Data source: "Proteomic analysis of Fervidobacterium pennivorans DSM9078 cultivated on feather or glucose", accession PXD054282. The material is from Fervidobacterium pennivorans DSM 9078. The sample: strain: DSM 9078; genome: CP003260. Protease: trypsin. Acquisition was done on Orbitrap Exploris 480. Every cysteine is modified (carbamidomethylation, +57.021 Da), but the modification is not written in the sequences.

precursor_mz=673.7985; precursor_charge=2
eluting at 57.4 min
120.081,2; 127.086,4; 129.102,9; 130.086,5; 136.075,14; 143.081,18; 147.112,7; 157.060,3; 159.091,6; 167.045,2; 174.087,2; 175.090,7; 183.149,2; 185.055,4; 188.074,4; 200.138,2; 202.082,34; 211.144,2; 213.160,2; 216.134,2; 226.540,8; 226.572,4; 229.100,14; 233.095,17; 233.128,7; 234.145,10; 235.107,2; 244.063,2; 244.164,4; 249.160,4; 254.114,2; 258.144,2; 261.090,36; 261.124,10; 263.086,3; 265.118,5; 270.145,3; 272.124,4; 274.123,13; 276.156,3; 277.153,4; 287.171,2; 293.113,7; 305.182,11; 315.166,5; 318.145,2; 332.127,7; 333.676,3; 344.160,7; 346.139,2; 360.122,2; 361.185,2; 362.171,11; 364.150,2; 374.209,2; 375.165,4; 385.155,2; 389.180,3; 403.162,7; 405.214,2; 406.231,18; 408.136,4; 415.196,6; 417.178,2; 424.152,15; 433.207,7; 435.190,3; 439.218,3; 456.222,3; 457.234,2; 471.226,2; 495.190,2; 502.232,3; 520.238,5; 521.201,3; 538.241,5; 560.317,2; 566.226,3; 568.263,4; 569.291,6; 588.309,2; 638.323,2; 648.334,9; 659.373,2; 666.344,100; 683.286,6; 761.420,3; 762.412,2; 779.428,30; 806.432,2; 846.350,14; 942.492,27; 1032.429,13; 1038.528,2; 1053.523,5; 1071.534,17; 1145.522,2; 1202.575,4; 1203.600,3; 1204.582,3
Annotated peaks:
y1 +K	147.112
y2 +E	276.156
y3 +Y	439.218
y4 +E	568.263
y5 +D	683.286
y6 +Y	846.350
y7 +W	1032.429
y8 +I	1145.522
b2 +SN	202.082
b3 +I	315.166
y1-18	129.102
y1-17	130.086
y2-18	258.144
b2-17	185.055
a2	174.087
a3	287.171
Y immonium	136.075
W immonium	159.091
Putative peptide: SNIWYDEYEK
Confidence: firm
Modifications: none; Chemical formula: C62H83N13O21; Precursor mass error: -0.1 ppm; Backbone bonds with an ion: 8 of 9; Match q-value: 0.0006; Source protein: ATP-binding protein (Ferpe_1580, H9UDQ1); Protein positions: 442-451; Taxon: Fervidobacterium pennivorans; Precursor neutral mass: 1345.582 Da
Further peaks fit a co-eluting peptide: AAMEYLPYTASK, 2+, precursor 672.83. Ions: b2 143.081, y2 234.145, b3 274.123, y3 305.182, b4 403.162, y4 406.231, b5 566.226, y5 569.291, y6 666.344, y7 779.428, y8 942.492, y9 1071.534, y10 1202.575